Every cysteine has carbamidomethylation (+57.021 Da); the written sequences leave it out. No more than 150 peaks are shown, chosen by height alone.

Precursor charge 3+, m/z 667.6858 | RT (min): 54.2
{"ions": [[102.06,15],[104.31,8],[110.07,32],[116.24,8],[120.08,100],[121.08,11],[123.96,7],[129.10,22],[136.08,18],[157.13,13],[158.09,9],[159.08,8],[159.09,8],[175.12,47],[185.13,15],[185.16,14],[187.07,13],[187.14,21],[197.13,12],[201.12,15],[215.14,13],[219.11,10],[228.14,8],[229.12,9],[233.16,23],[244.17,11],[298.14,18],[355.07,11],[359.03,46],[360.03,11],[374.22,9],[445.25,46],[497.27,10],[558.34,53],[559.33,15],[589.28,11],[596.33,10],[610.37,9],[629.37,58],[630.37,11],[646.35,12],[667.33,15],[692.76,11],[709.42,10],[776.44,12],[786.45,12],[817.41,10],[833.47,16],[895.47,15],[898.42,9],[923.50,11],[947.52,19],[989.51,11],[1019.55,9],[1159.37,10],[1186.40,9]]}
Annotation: y1 +R 175.12 | y3 +QA 374.22 | y4 +A 445.25 | y5 +I 558.34 | y6 +A 629.37 | y7 +F 776.44 | y8 +G 833.47 | b2 +VP 197.13 | b6 596.33 | b7 +L 709.42 | b9 +GE 895.47 | y1-NH3 158.09 | AI-CO internal 157.13 | GE-CO internal 159.08 | AI internal 185.13 | GE internal 187.07 | FA internal 219.11 | NL internal 228.14 | PATNL internal 497.27 | immonium E 102.06 | immonium F 120.08 | immonium F 13C 121.08 | y6 13C 630.37
Hits:
#1 VPATNLLGEEGSGFAIAQAR 0.99
PTMs: none; Elemental formula: C87H141N25O29; Monoisotopic mass: 2000.0327 Da; Precursor mass error: +1.4 ppm; Explained intensity: 52%; Bonds covered: 11 of 19; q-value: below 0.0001; Taxon: Mycobacterium tuberculosis

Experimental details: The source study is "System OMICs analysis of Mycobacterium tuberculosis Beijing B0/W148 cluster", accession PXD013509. In terms of species, the sample is from Mycobacterium tuberculosis. Sample conditions: material: cells; medium: Middlebrook 7H9 with OADC; extract: whole-cell lysate, in-gel trypsin digest. Protein cleavage by trypsin. Source instrument: Q Exactive.